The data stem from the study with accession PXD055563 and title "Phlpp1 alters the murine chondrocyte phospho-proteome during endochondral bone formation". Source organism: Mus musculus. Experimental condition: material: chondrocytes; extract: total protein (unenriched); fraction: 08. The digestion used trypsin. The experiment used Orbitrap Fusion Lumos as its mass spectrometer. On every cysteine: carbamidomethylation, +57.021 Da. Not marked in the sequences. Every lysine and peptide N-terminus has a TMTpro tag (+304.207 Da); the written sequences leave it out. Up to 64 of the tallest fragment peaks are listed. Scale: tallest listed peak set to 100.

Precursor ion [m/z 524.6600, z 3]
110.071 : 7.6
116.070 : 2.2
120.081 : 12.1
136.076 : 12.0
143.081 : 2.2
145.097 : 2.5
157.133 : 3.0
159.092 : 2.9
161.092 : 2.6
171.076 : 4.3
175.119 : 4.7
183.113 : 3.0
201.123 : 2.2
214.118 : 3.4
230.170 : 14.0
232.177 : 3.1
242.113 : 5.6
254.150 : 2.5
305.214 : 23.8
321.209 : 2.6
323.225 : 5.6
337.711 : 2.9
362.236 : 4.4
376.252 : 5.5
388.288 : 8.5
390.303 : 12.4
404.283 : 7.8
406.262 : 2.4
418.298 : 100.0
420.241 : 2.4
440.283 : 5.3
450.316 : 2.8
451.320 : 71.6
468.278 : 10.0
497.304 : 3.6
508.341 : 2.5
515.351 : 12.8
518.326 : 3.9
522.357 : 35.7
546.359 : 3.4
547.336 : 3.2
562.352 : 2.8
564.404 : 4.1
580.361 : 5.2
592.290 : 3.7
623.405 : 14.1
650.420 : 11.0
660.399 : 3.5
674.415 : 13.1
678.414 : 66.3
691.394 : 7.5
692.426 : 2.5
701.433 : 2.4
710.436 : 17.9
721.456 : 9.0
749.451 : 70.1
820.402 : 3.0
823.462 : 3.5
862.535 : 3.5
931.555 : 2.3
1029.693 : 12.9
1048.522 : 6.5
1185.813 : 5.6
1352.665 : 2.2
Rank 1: LPYAISTAK
Confidence in the match: firm, 99%
Alternative assignments: nothing close
Elemental formula: C61[13C]14H124N12[15N]4O19 | Theoretical neutral mass: 1570.9580 Da | Precursor mass error: +0.1 ppm | Bond coverage: 8 of 8 | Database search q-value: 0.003 | Protein match: Ras and Rab interactor 2 (Rin2, Q9D684) | Protein's organism: Mus musculus | Measured neutral mass: 1570.958 Da | Residues the ladder does not order: none
Fragment annotation:
451.320 → y1
522.357 → y2
623.405 → y3
710.436 → y4
418.298 → b1
515.351 → b2
678.414 → b3
749.451 → b4
862.535 → b5
692.426 → y4-18
660.399 → b3-18
931.555 → b6-18
390.303 → a1
650.420 → a3
721.456 → a4
183.113 → internal IS-18
201.123 → internal IS
136.076 → immonium Y
305.214 → cleaved tag